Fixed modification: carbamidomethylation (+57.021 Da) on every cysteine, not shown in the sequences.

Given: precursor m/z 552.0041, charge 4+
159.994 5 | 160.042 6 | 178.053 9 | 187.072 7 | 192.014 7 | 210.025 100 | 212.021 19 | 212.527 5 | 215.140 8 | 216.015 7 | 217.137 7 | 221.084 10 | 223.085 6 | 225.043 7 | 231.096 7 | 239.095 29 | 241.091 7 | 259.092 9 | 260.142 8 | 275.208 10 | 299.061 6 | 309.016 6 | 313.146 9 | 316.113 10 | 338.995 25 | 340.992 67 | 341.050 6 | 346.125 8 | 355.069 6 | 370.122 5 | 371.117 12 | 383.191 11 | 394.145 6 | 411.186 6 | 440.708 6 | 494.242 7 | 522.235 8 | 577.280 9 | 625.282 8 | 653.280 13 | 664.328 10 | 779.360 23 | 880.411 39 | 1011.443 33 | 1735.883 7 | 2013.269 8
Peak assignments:
275.208 y2
664.328 y5
779.360 y6
880.411 y7
440.708 y7^2
1011.443 y8
260.142 b2
522.235 b4
653.280 b5
494.242 a4
625.282 a5
316.113 int(EEG)
346.125 int(TDE)
394.145 int(DFM)
Interpretation: MKDFMLEEGIMTDEEMKK [90%]
Modifications: none; Molecular formula: C93H153N21O32S4; Mass error: -0.0 ppm; Explained intensity: 30%; Bond coverage: 8 of 17; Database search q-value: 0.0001

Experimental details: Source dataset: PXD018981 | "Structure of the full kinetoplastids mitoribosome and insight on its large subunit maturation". The study covers Leishmania tarentolae and Trypanosoma cruzi cruzi. The protease here was trypsin. Which instrument? Q Exactive.